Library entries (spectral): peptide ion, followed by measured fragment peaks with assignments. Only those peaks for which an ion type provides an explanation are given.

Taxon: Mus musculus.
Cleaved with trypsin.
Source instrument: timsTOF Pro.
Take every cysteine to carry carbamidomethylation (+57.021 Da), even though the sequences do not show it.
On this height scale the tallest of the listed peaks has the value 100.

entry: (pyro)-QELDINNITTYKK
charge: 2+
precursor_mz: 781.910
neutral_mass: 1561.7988
productMz: [1562.804,1322.727,1209.657,1094.621,981.535,923.446,867.494,810.360,753.449,640.367,582.276,554.280,539.317,469.192]
int: [100,2,3,4,5,1,2,1,1,4,1,1,1,4]
assignment: ["p","y11","y10","y9","y8","b8","y7","b7","y6","y5","b5","a5","y4","b4"]
Posterior probability: 0.99